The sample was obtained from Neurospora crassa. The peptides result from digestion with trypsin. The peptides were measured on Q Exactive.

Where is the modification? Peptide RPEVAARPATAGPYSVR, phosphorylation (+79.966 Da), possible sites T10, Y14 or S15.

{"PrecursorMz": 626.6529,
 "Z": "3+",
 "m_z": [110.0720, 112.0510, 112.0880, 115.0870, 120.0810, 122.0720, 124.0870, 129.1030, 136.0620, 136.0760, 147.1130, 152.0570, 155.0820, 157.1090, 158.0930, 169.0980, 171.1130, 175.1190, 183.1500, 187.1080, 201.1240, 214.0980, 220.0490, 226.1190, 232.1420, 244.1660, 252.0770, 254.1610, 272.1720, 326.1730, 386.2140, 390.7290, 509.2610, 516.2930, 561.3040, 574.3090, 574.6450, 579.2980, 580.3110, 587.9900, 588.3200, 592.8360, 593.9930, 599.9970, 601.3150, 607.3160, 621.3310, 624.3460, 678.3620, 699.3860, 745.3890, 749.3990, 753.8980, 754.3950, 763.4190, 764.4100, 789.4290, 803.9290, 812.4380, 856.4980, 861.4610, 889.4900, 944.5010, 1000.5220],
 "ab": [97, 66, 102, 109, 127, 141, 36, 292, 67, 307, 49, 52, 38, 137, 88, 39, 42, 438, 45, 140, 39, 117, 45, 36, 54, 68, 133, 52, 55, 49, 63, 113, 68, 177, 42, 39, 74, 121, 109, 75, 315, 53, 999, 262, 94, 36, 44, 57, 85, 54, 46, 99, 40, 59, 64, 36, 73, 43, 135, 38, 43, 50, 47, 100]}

The observation of y5 at 621.3310, y6 at 678.3620 and y7 at 749.3990 is consistent with T10 and inconsistent with Y14. For y5 at 621.3310, y6 at 678.3620 and y7 at 749.3990, T10 gives a match and placement on S15 gives none. Modification site T10, peptide RPEVAARPAT(ph)AGPYSVR.

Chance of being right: 0.99
Ion assignments:
- 175.1190: y1
- 621.3310: y5
- 678.3620: y6
- 749.3990: y7
- 254.1610: b2
- 624.3460: b6
- 390.7290: b7++
- 157.1090: y1-H2O
- 158.0930: y1-NH3
- 1000.5220: y10-H3PO4
- 699.3860: y14-H3PO4++
- 812.4380: y16-H3PO4++
- 607.3160: b6-NH3
- 763.4190: b7-NH3
- 516.2930: b10-H3PO4++
- 580.3110: b12-H3PO4++
- 753.8980: b15-H3PO4++
- 593.9930: precursor-H3PO4+++
- 155.0820: internal-GP
- 169.0980: internal-PA
- 171.1130: internal-VA
- 187.1080: internal-SV
- 226.1190: internal-AGP
- 326.1730: internal-PEV
- 112.0880: immonium R-NH3
- 136.0760: immonium Y
- 754.3950: b15-H3PO4++ 13C